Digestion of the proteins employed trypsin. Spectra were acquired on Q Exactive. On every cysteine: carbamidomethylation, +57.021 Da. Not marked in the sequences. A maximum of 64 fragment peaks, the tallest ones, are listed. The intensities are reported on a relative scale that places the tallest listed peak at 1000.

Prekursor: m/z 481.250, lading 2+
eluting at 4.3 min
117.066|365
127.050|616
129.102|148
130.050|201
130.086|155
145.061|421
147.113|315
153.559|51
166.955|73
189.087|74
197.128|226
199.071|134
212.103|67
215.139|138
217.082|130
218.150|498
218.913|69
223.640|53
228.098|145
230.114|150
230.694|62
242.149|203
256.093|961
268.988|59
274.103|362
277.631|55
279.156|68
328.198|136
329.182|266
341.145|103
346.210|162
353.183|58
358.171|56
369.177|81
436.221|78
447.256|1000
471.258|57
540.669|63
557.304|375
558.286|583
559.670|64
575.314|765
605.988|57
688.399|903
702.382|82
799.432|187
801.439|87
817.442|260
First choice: GSELQTQAK 99%
PTMs: none
Chemical formula: C39H68N12O16
Matched intensity: 85%
Bonds covered: 7 of 8
Residues the ladder does not order: G1-S2
Peak assignments:
a2: 117.066
b2-H2O: 127.050
y1-H2O: 129.102
y1-NH3: 130.086
b2: 145.061
y1: 147.113
internal SE-CO: 189.087
internal SE-H2O: 199.071
internal QT-H2O: 212.103
internal SE: 217.082
y2: 218.150
internal QT: 230.114
internal LQ: 242.149
b3-H2O: 256.093
b3: 274.103
y5-H2O++: 279.156
y3-H2O: 328.198
y3-NH3: 329.182
y3: 346.210
internal QTQ: 358.171
b4-H2O: 369.177
y4: 447.256
internal LQTQ: 471.258
y5-H2O: 557.304
y5-NH3: 558.286
y5: 575.314
y6: 688.399
y7-H2O: 799.432
y7: 817.442